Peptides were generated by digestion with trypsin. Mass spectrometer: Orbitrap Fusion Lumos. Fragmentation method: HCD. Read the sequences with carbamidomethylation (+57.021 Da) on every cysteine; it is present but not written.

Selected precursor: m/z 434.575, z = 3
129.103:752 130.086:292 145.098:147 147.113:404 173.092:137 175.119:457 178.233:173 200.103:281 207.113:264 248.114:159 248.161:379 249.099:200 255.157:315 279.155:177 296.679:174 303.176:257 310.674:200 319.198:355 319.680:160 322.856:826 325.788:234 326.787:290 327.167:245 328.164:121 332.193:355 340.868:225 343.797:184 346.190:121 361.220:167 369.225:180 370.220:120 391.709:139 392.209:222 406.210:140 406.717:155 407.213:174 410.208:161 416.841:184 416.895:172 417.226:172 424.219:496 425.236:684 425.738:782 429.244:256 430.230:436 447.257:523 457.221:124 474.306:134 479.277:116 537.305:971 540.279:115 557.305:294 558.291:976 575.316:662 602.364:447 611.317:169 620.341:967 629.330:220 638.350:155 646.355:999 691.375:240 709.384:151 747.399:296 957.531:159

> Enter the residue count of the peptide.
Number of residues: 12.

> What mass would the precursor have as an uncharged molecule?
Subtract 1.00728 from the m/z and multiply the result by 3: 1300.703 Da.

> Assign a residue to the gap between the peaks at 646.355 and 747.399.
The gap equals 101.044 and corresponds to threonine (T), which has a residue mass of 101.048.

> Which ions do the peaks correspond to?
147.113 y1, 248.161 y2, 319.198 y3, 447.257 y4, 575.316 y5, 646.355 y6, 747.399 y7, 957.531 y9, 479.277 y9 2+, 173.092 b3 2+, 129.103 y1-H2O, 130.086 y1-NH3, 429.244 y4-H2O, 430.230 y4-NH3, 557.305 y5-H2O, 558.291 y5-NH3, 279.155 y5-H2O 2+, 629.330 y6-NH3, 327.167 b3-H2O, 424.219 b4-H2O, 537.305 b5-H2O, 638.350 b6-H2O, 319.680 b6-H2O 2+, 709.384 b7-H2O, 200.103 internal-AQ, 328.164 internal-AQQ

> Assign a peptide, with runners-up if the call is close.
ESKPLTAQQATK (very strong)

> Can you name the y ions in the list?
y1, y2, y3, y4, y5, y6, y7 and y9.